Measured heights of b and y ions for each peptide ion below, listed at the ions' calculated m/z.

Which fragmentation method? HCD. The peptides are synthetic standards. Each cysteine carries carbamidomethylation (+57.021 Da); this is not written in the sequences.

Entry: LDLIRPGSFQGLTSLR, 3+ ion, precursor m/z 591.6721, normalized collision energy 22
175.119 1 y1
229.118 41 b2
288.203 2 y2
295.187 2 y5(2+)
306.197 1 b5(2+)
342.202 18 b3
375.235 9 y3
387.727 9 y7(2+)
426.751 2 b8(2+)
455.286 5 b4
461.261 5 y8(2+)
476.283 33 y4
500.285 7 b9(2+)
564.314 33 b10(2+)
581.814 29 y11(2+)
589.367 11 y5
592.825 20 b11(2+)
611.388 18 b5
646.388 64 y6
649.367 12 b12(2+)
659.865 40 y12(2+)
699.891 4 b13(2+)
716.407 55 y13(2+)
772.949 100 y14(2+)
774.447 11 y7
830.462 45 y15(2+)
852.494 5 b8
999.562 9 b9
1127.621 1 b10
1184.642 3 b11

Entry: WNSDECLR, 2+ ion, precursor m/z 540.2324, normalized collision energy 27
175.119 19 y1
288.203 11 y2
301.130 22 b2
388.162 3 b3
390.171 1 y6(2+)
448.234 33 y3
577.276 38 y4
692.303 29 y5
779.335 100 y6
893.378 55 y7

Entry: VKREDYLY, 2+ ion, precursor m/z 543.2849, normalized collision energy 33
182.081 74 y1
295.165 18 y2
314.674 13 b5(2+)
384.272 4 b3
396.206 29 b6(2+)
452.748 31 b7(2+)
493.751 2 y7(2+)
513.314 6 b4
628.341 81 b5
791.405 100 b6
858.399 10 y6
904.489 54 b7
986.494 6 y7

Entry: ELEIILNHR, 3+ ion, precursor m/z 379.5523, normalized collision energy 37
156.593 2 y2(2+)
175.119 64 y1
213.614 3 y3(2+)
243.134 23 b2
270.156 10 y4(2+)
312.178 25 y2
326.698 8 y5(2+)
372.177 2 b3
426.221 71 y3
539.305 100 y4
652.389 46 y5
765.473 3 y6